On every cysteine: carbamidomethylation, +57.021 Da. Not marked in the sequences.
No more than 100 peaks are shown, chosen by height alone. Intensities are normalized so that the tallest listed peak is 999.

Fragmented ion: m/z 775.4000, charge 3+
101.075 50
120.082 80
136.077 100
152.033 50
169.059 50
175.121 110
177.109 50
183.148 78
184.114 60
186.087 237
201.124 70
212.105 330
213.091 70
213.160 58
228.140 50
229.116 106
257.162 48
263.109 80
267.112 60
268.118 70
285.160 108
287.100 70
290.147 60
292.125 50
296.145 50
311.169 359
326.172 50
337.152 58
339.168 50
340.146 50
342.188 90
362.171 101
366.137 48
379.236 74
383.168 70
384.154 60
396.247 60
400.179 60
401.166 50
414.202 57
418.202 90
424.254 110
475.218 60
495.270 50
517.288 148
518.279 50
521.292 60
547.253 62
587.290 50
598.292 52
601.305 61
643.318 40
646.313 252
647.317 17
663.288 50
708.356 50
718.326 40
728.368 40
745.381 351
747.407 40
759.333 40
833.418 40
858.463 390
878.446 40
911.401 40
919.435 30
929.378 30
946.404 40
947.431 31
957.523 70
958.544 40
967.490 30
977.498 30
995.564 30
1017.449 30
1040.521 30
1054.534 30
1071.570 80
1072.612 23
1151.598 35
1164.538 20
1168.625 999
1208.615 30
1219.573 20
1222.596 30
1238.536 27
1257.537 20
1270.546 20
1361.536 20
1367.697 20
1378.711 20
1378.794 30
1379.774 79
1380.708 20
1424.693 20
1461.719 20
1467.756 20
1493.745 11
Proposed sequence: GQVFDIDGNPLPNVIVEVQDR
Probability: 99%
Modified residues: none | Elemental formula: C102H162N28O34 | Monoisotopic mass: 2323.1808 Da | Precursor mass error: -1.1 ppm | Matched intensity: 55% | Bond coverage: 13 of 20 | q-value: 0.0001 | Species: Oryctolagus cuniculus | Precursor neutral mass: 2323.178 Da | Order not fixed by the main ion series: G1-Q2, F4-D5, I6-N9, P10-L11, E17-V18
Fragment matches: [(1168.625, "y10"), (858.463, "y7"), (311.169, "PNV internal"), (745.381, "y6"), (646.313, "y5"), (186.087, "b2"), (424.254, "LPNV internal"), (175.121, "y1"), (285.160, "b3"), (229.116, "DI internal"), (362.171, "VFD internal"), (418.202, "y3"), (1071.570, "y9"), (120.082, "imm(F)"), (957.523, "y8"), (201.124, "DI-CO internal"), (287.100, "DGN internal"), (547.253, "b5"), (290.147, "y2"), (400.179, "IDGN internal"), (213.160, "VI internal"), (169.059, "b2-NH3"), (401.166, "DIDG internal"), (257.162, "a3"), (643.318, "b6-NH3"), (728.368, "y6-NH3"), (1151.598, "y10-NH3"), (1054.534, "y9-NH3"), (1378.794, "y12"), (647.317, "y5 isotope")]

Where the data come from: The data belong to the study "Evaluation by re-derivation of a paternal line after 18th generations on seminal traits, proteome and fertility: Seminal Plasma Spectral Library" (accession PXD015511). The origin of the sample is Oryctolagus cuniculus. Sample details: strain: paternal line R; material: seminal plasma; extract: 1D SDS-PAGE gel slices, in-gel trypsin digest. Proteins were cut into peptides with trypsin. Instrument: TripleTOF 5600.